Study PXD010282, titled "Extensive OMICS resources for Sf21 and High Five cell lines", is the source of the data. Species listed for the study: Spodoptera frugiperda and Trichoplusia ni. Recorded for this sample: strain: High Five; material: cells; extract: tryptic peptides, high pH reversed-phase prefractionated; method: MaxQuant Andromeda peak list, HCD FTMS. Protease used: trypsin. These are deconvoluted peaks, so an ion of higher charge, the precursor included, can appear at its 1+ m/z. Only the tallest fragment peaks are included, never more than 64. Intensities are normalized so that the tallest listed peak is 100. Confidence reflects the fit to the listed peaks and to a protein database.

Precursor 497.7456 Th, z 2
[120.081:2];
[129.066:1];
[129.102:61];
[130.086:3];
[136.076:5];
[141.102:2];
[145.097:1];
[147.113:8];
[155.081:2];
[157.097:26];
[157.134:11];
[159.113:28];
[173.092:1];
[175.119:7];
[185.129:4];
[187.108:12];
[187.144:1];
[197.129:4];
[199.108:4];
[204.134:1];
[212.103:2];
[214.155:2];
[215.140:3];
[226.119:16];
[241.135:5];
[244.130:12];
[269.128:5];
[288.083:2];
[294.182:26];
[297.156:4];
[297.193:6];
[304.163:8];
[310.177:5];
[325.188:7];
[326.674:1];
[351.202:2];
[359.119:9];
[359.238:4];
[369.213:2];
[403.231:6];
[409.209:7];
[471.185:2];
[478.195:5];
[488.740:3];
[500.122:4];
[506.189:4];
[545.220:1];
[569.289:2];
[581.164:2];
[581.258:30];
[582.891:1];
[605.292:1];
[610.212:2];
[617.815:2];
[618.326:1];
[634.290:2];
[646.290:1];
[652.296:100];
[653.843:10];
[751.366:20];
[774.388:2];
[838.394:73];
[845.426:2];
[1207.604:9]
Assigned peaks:
147.113  y1 +K
294.182  y2 +F
409.209  y3 +D
581.258  y5 +GD
652.296  y6 +A
751.366  y7 +V
838.394  y8 +S
157.097  b2 +GV
244.130  b3 +S
130.086  y1-NH3
634.290  y6-H2O
226.119  b3-H2O
325.188  b4-H2O
129.102  a2
488.740  precursor-H2O 2+
129.066  int(AG)
159.113  int(VS-CO)
187.108  int(VS)
288.083  int(GDD)
359.119  int(AGDD)
120.081  Imm-F
Proposed peptides:
* GVSVAGDDFK (0.99)
Modifications: none | Molecular formula: C43H67N11O16 | Calculated monoisotopic mass: 993.4767 Da | Explained intensity: 75% | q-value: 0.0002 | Residues the ladder does not order: G1-V2, G6-D7